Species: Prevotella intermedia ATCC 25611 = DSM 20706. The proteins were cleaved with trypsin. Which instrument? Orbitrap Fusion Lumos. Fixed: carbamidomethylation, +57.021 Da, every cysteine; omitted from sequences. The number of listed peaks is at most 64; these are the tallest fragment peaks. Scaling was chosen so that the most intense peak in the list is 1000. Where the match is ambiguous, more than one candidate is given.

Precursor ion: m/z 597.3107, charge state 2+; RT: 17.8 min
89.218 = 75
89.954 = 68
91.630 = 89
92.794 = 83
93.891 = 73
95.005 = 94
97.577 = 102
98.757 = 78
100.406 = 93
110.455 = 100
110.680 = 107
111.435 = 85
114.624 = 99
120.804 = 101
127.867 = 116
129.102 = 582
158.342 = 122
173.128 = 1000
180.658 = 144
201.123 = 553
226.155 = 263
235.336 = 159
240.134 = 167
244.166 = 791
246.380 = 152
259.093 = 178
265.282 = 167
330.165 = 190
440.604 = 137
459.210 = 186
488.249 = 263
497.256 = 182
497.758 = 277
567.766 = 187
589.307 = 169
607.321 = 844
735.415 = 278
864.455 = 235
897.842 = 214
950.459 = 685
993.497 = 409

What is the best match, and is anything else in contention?
SIEEKPEHPK
Probability correct: 0.99
Other candidates: none

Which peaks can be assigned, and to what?
y2+: 244.166
y5+: 607.321
y6+: 735.415
y7+: 864.455
y8+: 993.497
y8++: 497.256
b2+: 201.123
b3+: 330.165
b4+: 459.210
b8+: 950.459
y1-H2O+: 129.102
y2-H2O+: 226.155
y5-H2O+: 589.307
y8-H2O++: 488.249
a2+: 173.128
EE internal: 259.093

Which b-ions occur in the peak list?
b2, b3, b4 and b8.

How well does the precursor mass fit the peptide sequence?
The calculated m/z equals 597.3117; accordingly, the error equals -1.6 ppm.

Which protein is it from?
Glucose-1-phosphate thymidylyltransferase (rfbA, A0A246EUG5), residues 159 to 168 (shared; other genes: 2).

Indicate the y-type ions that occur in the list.
y2, y5, y6, y7 and y8.